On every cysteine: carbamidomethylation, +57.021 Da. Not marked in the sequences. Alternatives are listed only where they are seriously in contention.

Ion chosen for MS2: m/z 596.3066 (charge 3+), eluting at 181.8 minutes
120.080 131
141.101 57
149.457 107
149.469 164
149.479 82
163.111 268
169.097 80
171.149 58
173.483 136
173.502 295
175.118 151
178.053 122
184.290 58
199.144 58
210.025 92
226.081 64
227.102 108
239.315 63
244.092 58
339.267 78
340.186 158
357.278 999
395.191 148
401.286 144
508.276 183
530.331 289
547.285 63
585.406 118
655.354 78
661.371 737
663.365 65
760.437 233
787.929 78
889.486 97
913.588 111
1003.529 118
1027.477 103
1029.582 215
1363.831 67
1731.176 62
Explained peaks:
| m/z | ion |
|---|---|
| 175.118 | y1+ |
| 401.286 | y3+ |
| 530.331 | y4+ |
| 661.371 | y5+ |
| 760.437 | y6+ |
| 889.486 | y7+ |
| 1003.529 | y8+ |
| 169.097 | b2+ |
| 395.191 | b4+ |
| 508.276 | b5+ |
| 655.354 | b6+ |
| 1027.477 | b9+ |
| 141.101 | a2+ |
| 226.081 | EN-H2O internal |
| 227.102 | PE internal |
| 244.092 | EN internal |
| 340.186 | PEI internal |
| 120.080 | Imm-F |
Match: PAPEIFENEVMELLR (high, 99%)
Modifications: none | Error: +0.5 ppm | Backbone bonds with an ion: 11 of 14

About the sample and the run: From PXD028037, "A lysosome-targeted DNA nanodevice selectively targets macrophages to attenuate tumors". The biological source of the sample is Mus musculus. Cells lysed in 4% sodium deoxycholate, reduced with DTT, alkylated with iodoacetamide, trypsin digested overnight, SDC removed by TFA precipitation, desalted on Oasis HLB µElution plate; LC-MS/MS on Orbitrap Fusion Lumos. Digestion enzyme: trypsin. Fragmentation by HCD; spectra measured on Orbitrap Fusion Lumos.